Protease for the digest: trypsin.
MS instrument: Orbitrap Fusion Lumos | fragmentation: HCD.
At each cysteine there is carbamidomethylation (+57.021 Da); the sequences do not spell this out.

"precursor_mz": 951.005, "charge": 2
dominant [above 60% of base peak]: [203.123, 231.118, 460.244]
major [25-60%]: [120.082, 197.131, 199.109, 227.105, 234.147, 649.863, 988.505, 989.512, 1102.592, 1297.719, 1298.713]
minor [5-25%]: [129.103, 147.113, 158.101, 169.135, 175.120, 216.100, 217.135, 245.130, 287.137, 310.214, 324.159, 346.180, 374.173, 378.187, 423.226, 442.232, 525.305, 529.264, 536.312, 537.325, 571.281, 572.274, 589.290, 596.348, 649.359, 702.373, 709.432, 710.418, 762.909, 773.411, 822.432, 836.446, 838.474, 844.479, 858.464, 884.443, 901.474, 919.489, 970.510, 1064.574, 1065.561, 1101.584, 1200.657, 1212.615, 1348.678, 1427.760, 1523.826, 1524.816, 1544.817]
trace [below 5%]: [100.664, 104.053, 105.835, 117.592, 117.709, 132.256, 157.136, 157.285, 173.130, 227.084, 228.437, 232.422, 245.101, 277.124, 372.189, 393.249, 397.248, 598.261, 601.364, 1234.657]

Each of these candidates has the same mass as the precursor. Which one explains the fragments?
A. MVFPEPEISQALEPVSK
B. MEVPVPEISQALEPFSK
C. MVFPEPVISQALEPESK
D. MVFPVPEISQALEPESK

Final answer: C, MVFPEPVISQALEPESK.

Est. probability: 90%
Interpreted peaks:
ion	m/z
y4	460.24
b2	231.12
a2	203.12
y12 13C	1298.71
int(PE)	227.11
y9 13C	989.51
y12	1297.72
y9	988.51
int(PV)	197.13
immonium F	120.08
y2	234.15
int(PE-CO)	199.11
y10	1101.58
int(PV-CO)	169.14
int(FPE)	374.17
int(PEPV)	423.23
int(PVI)	310.21
b3	378.19
int(FP)	245.13
y5	589.29
y7	773.41
y12++	649.36
y6	702.37
y5-H2O	571.28
int(FP-CO)	217.14
int(PEPVI)	536.31
int(PEP)	324.16
int(PVISQA)	596.35
y4-H2O	442.23
y1-H2O	129.10
y11	1200.66
int(SQ)	216.10
int(SQA)	287.14
y1	147.11
int(PVISQ)	525.31
y8	901.47
y8-NH3	884.44
int(PVIS)	397.25
immonium M	104.05